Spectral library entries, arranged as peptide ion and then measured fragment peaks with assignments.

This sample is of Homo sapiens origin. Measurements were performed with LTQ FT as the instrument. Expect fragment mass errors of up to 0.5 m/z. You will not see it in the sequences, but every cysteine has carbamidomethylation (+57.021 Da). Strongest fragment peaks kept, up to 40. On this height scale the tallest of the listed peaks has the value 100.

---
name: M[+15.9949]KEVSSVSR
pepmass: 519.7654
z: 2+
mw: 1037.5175
MZ: [171.13, 175.10, 249.22, 262.04, 277.09, 281.06, 290.13, 318.15, 361.25, 405.07, 448.27, 456.21, 474.27, 476.21, 492.17, 493.16, 501.68, 502.45, 503.12, 504.22, 507.37, 510.05, 510.89, 547.39, 555.19, 573.26, 591.40, 630.51, 634.43, 660.30, 678.26, 721.40, 722.43, 759.25, 761.40, 762.35, 788.44, 812.57, 864.41, 868.61]
intensity: [5, 5, 16, 19, 12, 9, 7, 16, 13, 16, 59, 5, 20, 9, 8, 8, 44, 10, 7, 7, 7, 28, 100, 39, 5, 33, 15, 7, 36, 5, 11, 56, 5, 14, 57, 20, 16, 13, 5, 8]
ann: [null, "y1", null, "y2", null, null, null, "y6++", "y3", "b3", "y4", null, null, null, null, null, null, null, null, null, null, null, "precursor-H2O++", null, null, "b5-H2O", "b5", null, "y6", "b6-H2O", "b6", null, null, "b7-H2O", null, null, null, null, "b8", null]
Confidence: 0.95